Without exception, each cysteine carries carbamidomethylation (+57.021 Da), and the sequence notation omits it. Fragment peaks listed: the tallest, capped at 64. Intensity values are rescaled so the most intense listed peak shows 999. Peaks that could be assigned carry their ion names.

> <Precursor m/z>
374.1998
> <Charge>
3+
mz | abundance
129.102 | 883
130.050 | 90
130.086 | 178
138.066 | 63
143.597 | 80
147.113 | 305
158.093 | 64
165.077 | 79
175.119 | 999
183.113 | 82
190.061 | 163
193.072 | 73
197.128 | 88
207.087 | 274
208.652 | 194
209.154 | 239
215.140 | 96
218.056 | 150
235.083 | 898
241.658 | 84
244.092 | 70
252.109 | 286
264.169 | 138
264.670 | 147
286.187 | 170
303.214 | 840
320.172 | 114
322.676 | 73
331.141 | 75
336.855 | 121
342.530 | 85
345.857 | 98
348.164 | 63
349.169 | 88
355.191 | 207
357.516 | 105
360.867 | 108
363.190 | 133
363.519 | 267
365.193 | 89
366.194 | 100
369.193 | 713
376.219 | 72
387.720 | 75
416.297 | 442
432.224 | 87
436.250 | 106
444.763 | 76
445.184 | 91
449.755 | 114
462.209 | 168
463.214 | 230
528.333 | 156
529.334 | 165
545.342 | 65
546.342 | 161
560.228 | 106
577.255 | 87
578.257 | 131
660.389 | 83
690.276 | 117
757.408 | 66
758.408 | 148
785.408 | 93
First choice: no confident match
Observed mass: 1119.578 Da

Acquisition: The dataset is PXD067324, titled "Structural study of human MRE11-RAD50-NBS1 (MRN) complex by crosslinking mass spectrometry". The sample was sourced from Homo sapiens. Sample conditions: material: purified recombinant MRN complex with ATM and DNA; strain: Expi293F (expression host); treatment: BS3 crosslinking with 80 bp dsDNA, ATP and ATM; extract: in-gel trypsin digest. The sample was digested using trypsin. These spectra were measured on Orbitrap Exploris 480. Charge deconvolution was applied to those fragments whose charge was readable.